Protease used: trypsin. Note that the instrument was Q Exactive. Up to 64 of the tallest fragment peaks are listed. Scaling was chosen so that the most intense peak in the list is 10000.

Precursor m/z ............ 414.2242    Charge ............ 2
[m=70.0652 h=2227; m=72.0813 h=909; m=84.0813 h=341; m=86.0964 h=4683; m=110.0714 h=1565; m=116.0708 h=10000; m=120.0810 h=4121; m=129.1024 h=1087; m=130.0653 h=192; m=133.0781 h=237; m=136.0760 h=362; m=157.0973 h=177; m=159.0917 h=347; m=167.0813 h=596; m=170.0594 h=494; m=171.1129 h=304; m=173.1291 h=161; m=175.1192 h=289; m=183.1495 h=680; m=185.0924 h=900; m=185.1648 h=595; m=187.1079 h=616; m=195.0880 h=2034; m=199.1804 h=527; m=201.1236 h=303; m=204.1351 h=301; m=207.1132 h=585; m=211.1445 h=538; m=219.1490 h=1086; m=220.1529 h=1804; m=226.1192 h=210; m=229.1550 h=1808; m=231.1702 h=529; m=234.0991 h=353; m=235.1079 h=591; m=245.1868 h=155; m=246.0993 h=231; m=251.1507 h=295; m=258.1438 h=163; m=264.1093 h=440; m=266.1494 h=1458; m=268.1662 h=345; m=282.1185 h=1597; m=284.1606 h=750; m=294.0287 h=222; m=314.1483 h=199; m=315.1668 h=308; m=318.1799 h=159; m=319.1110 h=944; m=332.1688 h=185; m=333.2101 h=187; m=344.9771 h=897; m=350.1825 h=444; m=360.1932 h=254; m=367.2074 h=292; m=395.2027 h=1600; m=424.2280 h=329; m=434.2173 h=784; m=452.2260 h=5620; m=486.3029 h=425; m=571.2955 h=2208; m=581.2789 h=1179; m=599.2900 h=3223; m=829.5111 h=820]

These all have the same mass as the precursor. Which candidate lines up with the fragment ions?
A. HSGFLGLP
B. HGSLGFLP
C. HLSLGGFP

Option B, HGSLGFLP.

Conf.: 99%
Fragment annotation: 70.0652 [imm. P] | 86.0964 [imm. L/I] | 110.0714 [imm. H] | 116.0708 [y1] | 120.0810 [imm. F] | 171.1129 [internal-LG] | 173.1291 [internal-SL-CO] | 195.0880 [b2] | 201.1236 [internal-SL] | 211.1445 [y2-H2O] | 229.1550 [y2] | 258.1438 [internal-GSL] | 264.1093 [b3-H2O] | 282.1185 [b3] | 315.1668 [internal-GSLG] | 318.1799 [internal-LGF] | 367.2074 [a4] | 395.2027 [b4] | 424.2280 [a5] | 434.2173 [b5-H2O] | 452.2260 [b5] | 571.2955 [a6] | 581.2789 [b6-H2O] | 599.2900 [b6]